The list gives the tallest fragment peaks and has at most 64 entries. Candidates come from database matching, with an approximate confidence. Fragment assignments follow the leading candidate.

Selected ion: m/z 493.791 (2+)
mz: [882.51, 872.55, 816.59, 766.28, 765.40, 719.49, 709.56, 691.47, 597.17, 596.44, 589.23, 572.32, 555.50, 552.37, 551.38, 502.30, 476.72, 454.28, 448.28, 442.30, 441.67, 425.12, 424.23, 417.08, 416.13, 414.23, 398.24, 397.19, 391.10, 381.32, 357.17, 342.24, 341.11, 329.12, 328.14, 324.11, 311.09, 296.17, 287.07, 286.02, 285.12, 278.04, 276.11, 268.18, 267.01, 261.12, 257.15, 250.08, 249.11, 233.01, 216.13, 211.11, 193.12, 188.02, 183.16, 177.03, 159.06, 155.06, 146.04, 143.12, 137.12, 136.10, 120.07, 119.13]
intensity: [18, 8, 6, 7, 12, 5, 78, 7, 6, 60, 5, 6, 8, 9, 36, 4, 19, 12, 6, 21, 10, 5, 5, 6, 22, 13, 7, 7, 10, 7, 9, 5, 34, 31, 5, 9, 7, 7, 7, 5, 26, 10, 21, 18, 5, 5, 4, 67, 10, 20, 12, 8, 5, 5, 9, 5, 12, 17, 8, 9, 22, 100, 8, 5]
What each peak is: 136.10 immonium Y | 155.06 y1 | 250.08 a2 | 261.12 b2-NH3 | 268.18 y2 | 278.04 b2 | 381.32 y3 | 391.10 b3 | 589.23 b5-NH3 | 596.44 y5 | 691.47 y6-H2O | 709.56 y6 | 719.49 b6 | 872.55 y7
Proposed sequence: NYLTNLLK(+8) (99%)
Modifications: a heavy SILAC label on K8
Molecular formula: C39[13C]6H75N9[15N]2O13
Explained intensity: 42%
Cleavages seen: 6 of 7
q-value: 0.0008
Protein match: Cullin-1 (CUL1, Q13616)
Protein positions: 98-105
Protein's organism: Homo sapiens
Observed mass: 985.567 Da

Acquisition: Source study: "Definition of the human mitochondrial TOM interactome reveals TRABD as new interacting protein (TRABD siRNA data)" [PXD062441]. Sample source (organism): Homo sapiens. Sample details: strain: HEK293 Flp-In T-REx; material: whole cell lysate; medium: SILAC DMEM high glucose with 10% dialyzed FBS; time: 72 h after siRNA transfection; silac mix: TRABD siRNA versus non-targeting siRNA. Enzymatic digestion was performed using trypsin. Which instrument and fragmentation? Orbitrap Ascend and HCD. Fragment tolerance: 0.5 m/z.